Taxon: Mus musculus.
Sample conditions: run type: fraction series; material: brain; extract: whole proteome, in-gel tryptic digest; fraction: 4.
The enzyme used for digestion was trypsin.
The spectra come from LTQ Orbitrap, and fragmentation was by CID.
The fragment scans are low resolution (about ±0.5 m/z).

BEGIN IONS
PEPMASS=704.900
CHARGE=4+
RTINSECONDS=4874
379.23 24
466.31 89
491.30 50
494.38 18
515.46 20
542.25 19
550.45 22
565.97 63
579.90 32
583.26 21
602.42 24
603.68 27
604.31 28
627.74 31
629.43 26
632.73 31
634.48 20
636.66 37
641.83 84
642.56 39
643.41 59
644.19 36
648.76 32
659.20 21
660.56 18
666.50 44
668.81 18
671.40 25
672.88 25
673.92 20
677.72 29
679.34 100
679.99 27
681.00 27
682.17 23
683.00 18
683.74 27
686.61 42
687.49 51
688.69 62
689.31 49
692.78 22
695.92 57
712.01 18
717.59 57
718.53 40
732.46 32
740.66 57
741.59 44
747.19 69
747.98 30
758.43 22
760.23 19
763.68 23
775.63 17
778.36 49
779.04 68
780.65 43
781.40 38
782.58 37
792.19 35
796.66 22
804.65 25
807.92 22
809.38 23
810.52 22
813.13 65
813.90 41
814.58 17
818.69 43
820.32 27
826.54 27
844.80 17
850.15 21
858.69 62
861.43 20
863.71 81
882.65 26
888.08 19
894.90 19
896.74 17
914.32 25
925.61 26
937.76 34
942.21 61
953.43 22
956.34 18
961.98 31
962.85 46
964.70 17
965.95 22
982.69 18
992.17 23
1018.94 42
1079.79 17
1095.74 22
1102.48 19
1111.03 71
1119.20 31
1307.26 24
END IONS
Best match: N(+0.98)IHIFGLANVLHRPIILLDSLSGM(+15.99)R, 0.45; or NIHIFGLANVLHRPIILLDSLSGM(+15.99)R via the M+1 peak, 0.30; or NIHIFGLAN(+0.98)VLHRPIILLDSLSGM(+15.99)R, 0.05
Protein match: Deubiquitinating protein VCPIP1 (Vcpip1, Q8CDG3) | Organism: Mus musculus | Precursor neutral mass: 2815.571 Da
Fragment matches for the first candidate:
y(3): 379.23
y(4): 466.31
b(9)++: 491.30
y(14)+++: 542.25
y(15)+++: 579.90
y(7): 781.40
y(23)+++: 863.71
b(17)++: 961.98
b(18)++: 1018.94